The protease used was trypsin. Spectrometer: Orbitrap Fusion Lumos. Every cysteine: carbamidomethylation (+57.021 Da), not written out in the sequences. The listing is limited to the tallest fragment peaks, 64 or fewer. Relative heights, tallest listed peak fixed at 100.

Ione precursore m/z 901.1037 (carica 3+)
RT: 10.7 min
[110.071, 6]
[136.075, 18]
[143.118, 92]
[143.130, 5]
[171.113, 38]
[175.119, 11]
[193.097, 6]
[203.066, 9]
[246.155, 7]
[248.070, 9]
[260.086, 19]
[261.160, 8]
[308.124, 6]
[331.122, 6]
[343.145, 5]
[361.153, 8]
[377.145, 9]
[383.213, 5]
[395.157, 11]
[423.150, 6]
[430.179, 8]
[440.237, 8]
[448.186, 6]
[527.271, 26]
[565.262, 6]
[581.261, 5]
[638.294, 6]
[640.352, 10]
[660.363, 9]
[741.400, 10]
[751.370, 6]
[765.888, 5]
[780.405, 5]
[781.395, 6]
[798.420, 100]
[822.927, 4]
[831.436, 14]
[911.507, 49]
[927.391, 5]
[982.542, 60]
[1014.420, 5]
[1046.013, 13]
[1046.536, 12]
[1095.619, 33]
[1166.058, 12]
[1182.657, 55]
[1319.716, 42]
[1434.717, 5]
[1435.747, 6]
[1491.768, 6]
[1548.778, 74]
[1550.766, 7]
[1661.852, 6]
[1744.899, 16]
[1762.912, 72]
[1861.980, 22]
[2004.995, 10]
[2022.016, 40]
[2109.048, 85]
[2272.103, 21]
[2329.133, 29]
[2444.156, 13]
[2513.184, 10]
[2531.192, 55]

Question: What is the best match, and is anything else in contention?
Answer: AVSDGYSCVTLGGDHSLAIGTISGHAR, 99%

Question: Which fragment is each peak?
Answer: 798.420 -> y8; 143.118 -> a2; 2109.048 -> y21; 1548.778 -> y16; 1762.912 -> y18; 982.542 -> y10; 1182.657 -> y12; 2531.192 -> y25; 911.507 -> y9; 1319.716 -> y13; 2022.016 -> y20; 171.113 -> b2; 1095.619 -> y11; 2329.133 -> y23; 527.271 -> y5; 1861.980 -> y19; 2272.103 -> y22; 260.086 -> internal SDG; 136.075 -> Y immonium; 1744.899 -> y18-H2O; 831.436 -> y17 2+; 1046.013 -> y21-H2O 2+; 2444.156 -> y24; 175.119 -> y1; 640.352 -> y6; 2004.995 -> y20-NH3; 741.400 -> y7; 2513.184 -> y25-H2O; 203.066 -> internal SD; 660.363 -> y13 2+; 248.070 -> internal SC; 440.237 -> y4; 361.153 -> internal CVT; 246.155 -> y2; 448.186 -> internal SCVT; 1491.768 -> y15; 1661.852 -> y17; 308.124 -> internal GYS; 423.150 -> internal SDGY; 110.071 -> H immonium; 781.395 -> y8-NH3; 765.888 -> y16-H2O 2+; 780.405 -> y8-H2O; 343.145 -> internal CVT-H2O; 383.213 -> y3; 822.927 -> y17-NH3 2+

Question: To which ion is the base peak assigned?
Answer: The ion observed at m/z 798.420 is y8. It represents the last 8 residues (GTISGHAR), charge 1+.

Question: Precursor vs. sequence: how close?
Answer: The calculated m/z is 901.1048, so the error is -1.2 ppm.